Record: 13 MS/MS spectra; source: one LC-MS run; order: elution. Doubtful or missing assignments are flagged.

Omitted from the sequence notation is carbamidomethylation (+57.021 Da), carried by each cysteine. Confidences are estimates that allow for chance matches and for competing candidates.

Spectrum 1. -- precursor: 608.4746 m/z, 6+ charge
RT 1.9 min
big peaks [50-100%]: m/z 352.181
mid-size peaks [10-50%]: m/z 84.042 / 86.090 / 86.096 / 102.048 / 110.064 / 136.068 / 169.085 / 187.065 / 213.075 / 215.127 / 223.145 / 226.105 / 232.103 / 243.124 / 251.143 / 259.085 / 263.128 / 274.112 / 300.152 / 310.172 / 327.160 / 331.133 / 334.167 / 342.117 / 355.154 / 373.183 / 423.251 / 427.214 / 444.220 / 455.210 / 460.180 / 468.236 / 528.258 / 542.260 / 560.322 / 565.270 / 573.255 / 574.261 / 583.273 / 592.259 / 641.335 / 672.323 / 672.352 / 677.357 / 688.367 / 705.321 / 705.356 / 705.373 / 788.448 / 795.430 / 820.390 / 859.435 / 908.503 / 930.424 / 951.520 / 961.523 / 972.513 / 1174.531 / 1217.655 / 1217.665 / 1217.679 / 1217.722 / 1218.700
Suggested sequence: ICVAEVEEIVPAGELDPDEIHLPGIYVQHIYK
How sure: fairly high
Annotated peaks:
ion	m/z
y2	310.172
y4	560.322
y5	688.367
y10	1217.665
y16^2	961.523
y16^3	641.335
b4	444.220
b6	672.352
b8	930.424
immonium L/I	86.096

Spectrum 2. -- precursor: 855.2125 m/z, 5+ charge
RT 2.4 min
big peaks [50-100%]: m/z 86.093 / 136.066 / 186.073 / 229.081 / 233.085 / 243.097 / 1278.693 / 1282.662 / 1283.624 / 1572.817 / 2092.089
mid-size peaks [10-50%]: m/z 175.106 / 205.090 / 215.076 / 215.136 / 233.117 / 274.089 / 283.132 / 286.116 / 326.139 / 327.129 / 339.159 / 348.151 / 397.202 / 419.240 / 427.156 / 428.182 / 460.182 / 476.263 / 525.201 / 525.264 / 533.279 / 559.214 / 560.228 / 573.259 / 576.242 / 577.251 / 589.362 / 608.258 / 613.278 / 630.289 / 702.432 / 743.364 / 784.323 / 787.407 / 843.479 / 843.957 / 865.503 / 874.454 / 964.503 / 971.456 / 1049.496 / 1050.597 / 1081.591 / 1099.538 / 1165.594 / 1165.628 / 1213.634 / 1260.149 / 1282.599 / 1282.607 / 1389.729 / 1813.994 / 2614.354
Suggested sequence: NNPYSPQGIETNYYLNQNAYNQIQTINQELGRNPFR
How sure: low
Annotated peaks:
ion	m/z
y3	419.240
y4	533.279
y13	1572.817
y15	1813.994
y16^2	964.503
b5	576.242
b9	971.456
b5-NH3	559.214
b7-NH3	784.323

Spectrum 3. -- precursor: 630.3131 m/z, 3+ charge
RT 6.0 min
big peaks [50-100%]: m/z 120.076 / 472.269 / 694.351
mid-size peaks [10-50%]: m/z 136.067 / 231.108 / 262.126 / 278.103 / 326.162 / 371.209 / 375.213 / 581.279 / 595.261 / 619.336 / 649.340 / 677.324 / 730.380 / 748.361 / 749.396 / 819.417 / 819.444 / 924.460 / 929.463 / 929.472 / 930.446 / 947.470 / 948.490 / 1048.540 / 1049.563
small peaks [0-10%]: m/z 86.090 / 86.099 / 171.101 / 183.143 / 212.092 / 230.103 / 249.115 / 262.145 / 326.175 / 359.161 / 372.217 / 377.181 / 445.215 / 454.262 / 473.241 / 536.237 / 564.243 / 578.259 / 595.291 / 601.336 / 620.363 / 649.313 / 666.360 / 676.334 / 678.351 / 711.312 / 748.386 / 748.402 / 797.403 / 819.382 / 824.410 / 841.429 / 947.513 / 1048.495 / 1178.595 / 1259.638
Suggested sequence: LGFYNVFTQAEFPLDK
How sure: high
Annotated peaks:
ion	m/z
y4	472.269
y5	619.336
y6	748.386
y7	819.417
y8	947.470
y9	1048.540
b5	595.291
b6	694.351
b7	841.429
y4-H2O	454.262
y5-H2O	601.336
y6-H2O	730.380
y8-H2O	929.472
y8-NH3	930.446
y10-NH3	1178.595
b5-NH3	578.259
b6-H2O	676.334
b6-NH3	677.324
b7-NH3	824.410
b8-H2O	924.460
a6	666.360
int. YNV	377.181
immonium L/I	86.099

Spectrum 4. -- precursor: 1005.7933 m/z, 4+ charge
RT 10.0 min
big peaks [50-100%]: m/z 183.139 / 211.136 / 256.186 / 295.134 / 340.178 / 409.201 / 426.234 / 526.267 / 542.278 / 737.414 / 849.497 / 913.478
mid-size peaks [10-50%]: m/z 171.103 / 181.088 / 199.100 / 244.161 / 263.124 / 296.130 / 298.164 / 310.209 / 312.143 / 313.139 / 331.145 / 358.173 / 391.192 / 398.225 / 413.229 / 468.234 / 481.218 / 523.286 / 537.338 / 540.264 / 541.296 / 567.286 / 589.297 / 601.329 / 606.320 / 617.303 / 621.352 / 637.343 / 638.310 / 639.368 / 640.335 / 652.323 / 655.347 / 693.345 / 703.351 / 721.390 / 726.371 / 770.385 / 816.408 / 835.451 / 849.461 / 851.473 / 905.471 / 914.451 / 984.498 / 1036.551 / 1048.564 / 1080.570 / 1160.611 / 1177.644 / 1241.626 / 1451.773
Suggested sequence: ELSPLVPATGTLNPTLNPTLNPTLNPLEQAPTNPLM(ox)PK
How sure: low
Annotated peaks:
ion	m/z
y5	601.329
y8	913.478
y11	1241.626
y13	1451.773
y13^2	726.371
b6	639.368
y5-CH4SO	537.338
b4-H2O	409.201
b6-H2O	621.352
b11-H2O	1048.564

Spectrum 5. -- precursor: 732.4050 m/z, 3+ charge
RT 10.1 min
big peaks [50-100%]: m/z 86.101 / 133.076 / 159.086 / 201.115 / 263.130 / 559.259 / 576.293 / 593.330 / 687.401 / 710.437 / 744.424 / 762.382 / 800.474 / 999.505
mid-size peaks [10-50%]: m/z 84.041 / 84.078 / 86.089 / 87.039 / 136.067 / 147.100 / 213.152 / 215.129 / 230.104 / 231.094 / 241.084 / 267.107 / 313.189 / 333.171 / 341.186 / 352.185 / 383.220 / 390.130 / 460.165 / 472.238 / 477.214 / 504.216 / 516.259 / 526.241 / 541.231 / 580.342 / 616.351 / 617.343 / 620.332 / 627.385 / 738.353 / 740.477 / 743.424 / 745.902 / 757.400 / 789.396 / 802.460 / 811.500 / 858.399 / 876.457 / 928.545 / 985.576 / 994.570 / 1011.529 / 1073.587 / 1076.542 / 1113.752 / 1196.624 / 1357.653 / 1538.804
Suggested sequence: VPTISVIIGEGGSGGALAIAVADK
How sure: fairly high
Annotated peaks:
ion	m/z
y3	333.171
y6	616.351
y7	687.401
y8	800.474
y10	928.545
y11	985.576
b7	710.437

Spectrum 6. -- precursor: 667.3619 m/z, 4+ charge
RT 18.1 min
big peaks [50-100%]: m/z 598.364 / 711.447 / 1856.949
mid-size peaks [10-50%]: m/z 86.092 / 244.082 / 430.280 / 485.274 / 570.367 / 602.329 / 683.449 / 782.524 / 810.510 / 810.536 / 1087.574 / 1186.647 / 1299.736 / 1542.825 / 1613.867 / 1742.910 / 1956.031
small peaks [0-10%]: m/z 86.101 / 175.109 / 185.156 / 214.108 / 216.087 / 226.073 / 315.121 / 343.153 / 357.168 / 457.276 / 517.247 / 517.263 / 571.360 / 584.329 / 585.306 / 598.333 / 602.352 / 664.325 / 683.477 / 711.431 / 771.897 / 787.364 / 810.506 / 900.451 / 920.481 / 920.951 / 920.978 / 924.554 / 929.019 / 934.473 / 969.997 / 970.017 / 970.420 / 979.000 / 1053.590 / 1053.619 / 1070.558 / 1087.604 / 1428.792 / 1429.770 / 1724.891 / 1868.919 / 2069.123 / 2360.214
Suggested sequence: RLGSAILVNEANELVGILSDGDVRR
How sure: high
Annotated peaks:
ion	m/z
y3	430.280
y5	602.329
y10	1087.574
y11	1186.647
y12	1299.736
y13	1428.792
y14	1542.825
y15	1613.867
y16	1742.910
y17	1856.949
y18	1956.031
y19	2069.123
b5	485.274
b6	598.364
b7	711.447
b8	810.510
b9	924.554
b10	1053.619
y5-H2O	584.329
y5-NH3	585.306
y7-NH3	787.364
y8-NH3	900.451
y10-NH3	1070.558
y16-H2O	1724.891
y17-NH3^2	920.481
y18-NH3^2	969.997
a6	570.367
a7	683.449
a8	782.524
y17-NH3^2 iso1	920.978

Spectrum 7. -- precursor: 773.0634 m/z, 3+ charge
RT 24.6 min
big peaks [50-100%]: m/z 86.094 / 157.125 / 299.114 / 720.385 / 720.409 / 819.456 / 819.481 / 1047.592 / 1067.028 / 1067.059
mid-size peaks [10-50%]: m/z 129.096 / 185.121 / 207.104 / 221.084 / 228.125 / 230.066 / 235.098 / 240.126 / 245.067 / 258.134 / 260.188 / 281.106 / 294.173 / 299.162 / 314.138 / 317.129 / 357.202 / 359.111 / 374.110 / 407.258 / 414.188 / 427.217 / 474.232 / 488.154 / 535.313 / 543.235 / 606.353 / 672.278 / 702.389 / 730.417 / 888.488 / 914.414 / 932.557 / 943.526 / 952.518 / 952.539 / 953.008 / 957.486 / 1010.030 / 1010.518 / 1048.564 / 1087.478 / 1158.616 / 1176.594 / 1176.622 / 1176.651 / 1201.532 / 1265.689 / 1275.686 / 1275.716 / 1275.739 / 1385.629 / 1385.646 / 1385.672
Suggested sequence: ALNDEELEKVEDLVNAQIFK
How sure: high
Annotated peaks:
ion	m/z
y3	407.258
y5	606.353
y6	720.409
y7	819.481
y8	932.557
y9	1047.592
y10	1176.622
y11	1275.686
y12^2	702.389
y16^2	952.518
y17^2	1010.030
y18^2	1067.028
b5	543.235
b6	672.278
b8	914.414
b12	1385.646
y10-H2O	1158.616
immonium L/I	86.094

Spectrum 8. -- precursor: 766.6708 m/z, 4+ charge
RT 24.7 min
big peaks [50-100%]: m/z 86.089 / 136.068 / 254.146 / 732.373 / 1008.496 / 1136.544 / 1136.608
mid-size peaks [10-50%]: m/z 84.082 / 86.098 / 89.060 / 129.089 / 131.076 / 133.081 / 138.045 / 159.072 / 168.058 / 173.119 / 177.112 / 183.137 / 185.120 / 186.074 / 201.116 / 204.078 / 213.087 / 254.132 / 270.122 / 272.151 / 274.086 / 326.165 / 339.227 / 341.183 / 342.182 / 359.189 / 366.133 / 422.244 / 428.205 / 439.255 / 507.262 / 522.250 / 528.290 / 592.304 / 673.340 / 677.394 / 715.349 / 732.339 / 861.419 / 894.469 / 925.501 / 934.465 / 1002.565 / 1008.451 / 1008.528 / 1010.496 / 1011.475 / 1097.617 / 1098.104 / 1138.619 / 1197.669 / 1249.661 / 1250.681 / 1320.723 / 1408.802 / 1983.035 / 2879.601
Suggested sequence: LASLSASIKPLDLYALSAIKFEPISMER
How sure: fairly high
Annotated peaks:
ion	m/z
y6	732.373
y7	861.419
y8	1008.496
y10	1249.661
y11	1320.723
y17	1983.035
y26	2879.601
y6-NH3	715.349
y16-H2O^2	925.501
b3-H2O	254.146
int. PLDL	439.255
immonium K-NH3	84.082
immonium L/I	86.098

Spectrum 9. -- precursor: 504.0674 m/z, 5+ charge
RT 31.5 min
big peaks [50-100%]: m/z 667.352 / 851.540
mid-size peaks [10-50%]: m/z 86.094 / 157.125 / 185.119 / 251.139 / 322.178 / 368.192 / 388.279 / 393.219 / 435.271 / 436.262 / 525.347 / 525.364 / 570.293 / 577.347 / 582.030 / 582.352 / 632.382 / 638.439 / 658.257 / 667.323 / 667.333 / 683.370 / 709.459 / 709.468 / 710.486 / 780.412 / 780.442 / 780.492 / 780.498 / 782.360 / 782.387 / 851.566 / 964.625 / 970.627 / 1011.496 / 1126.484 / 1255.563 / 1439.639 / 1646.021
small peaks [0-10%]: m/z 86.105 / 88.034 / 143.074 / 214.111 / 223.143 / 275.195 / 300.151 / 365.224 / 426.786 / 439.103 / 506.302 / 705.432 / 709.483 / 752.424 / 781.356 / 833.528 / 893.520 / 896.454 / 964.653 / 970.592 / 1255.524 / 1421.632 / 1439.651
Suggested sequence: ALEDNDDPNRIADLIAAALHLKK
How sure: fairly high
Annotated peaks:
ion	m/z
y4	525.347
y5	638.439
y6	709.468
y7	780.498
y8	851.540
y9	964.625
y12^2	632.382
y16^3	582.030
b6	658.257
b13	1439.639
b13-H2O	1421.632
int. IAD	300.151
int. ALHL	435.271
int. PNRIAD	667.352
immonium L/I	86.094

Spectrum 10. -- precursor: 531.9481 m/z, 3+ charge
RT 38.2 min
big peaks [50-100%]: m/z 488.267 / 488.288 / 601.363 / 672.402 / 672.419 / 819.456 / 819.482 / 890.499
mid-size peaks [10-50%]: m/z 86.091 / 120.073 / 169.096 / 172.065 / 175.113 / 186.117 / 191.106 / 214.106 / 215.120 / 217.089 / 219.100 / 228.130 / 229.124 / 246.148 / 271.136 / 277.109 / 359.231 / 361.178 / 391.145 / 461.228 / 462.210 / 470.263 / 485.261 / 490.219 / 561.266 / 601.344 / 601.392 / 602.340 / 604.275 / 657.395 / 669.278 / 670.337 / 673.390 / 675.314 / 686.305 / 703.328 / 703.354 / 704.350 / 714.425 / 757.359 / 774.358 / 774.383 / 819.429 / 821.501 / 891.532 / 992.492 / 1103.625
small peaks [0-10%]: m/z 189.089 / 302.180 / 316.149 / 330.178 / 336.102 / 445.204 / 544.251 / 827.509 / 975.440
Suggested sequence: NVFENVAFALEIAR selected as M+1
How sure: fairly high
Annotated peaks:
ion	m/z
y4	488.288
y5	601.363
y6	672.402
y7	819.482
y8	890.499
y10	1103.625
b5	604.275
b6	703.328
b7	774.383
b9	992.492
y4-H2O	470.263
b6-NH3	686.305
b7-NH3	757.359
b9-NH3	975.440

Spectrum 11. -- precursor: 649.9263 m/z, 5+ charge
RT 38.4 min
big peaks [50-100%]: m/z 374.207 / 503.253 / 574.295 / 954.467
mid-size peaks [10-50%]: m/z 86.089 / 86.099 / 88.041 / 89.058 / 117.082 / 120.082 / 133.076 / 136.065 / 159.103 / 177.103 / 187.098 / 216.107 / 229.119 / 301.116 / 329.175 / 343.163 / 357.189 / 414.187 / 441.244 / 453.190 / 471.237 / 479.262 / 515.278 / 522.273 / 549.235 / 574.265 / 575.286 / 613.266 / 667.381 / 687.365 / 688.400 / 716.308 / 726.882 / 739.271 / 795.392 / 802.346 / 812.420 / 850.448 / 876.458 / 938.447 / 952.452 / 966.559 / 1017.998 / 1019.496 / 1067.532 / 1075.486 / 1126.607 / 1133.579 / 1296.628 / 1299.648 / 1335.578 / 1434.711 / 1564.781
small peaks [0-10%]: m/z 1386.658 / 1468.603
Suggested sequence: SVNTLLGLANDINQNLDDRSEIYIAEAGAR
How sure: very low
Alternative assignments: SVNTLLGIANDINQNLDDRSEIYIAEAGAR [very low]
Leucine and isoleucine cannot be told apart here.
Annotated peaks under the best match:
ion	m/z
y4	374.207
y5	503.253
y6	574.295
y8	850.448
y18^2	1017.998
b5	515.278
y4-NH3	357.189
y17-NH3^2	952.452
b7-H2O	667.381
int. NDI	343.163
immonium L/I	86.099

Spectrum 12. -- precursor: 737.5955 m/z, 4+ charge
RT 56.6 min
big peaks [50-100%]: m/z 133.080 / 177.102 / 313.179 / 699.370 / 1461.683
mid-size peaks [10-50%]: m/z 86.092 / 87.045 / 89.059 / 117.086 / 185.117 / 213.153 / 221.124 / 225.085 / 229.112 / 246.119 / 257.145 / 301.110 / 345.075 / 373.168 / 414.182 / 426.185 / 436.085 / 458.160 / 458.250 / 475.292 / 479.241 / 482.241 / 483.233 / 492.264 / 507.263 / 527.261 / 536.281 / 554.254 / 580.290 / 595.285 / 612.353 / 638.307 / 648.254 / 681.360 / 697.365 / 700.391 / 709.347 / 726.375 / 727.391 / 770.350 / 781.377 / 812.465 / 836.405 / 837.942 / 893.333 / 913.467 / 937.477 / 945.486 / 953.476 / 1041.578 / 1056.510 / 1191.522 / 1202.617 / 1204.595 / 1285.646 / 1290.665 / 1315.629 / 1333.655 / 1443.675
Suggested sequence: IAQIGNEIDCCIVEMCQTLSHSLQK
How sure: fairly high
Annotated peaks:
ion	m/z
y4	475.292
y5	612.353
y6	699.370
y7	812.465
y9	1041.578
y12	1461.683
b7	726.375
y6-H2O	681.360
y11-NH3	1315.629
y12-H2O	1443.675
b7-NH3	709.347
b9-NH3	937.477

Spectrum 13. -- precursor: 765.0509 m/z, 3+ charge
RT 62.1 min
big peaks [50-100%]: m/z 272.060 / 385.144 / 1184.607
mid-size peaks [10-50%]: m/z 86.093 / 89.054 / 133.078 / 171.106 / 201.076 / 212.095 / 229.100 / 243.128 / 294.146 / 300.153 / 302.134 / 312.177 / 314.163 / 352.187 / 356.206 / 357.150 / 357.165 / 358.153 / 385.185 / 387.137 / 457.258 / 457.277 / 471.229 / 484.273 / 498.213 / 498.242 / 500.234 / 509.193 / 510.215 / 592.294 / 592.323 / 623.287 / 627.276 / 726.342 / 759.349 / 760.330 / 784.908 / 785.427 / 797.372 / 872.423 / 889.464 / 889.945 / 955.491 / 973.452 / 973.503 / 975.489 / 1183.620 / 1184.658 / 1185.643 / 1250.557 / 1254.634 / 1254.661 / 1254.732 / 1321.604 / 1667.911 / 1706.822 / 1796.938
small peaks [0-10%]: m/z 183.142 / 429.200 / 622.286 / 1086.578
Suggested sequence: (pyro)-QCLLEAAELVPITLHLSCDK
How sure: fairly high
Annotated peaks:
ion	m/z
y4	509.193
y5	622.286
y6	759.349
y7	872.423
y9	1086.578
y10	1183.620
b4	498.242
b5	627.276
y16-H2O^2	889.464
y16-NH3^2	889.945
a3	357.165

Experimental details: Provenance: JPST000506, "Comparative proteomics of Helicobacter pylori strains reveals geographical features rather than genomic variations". Sample details: organism: Helicobacter pylori. Protein cleavage by trypsin.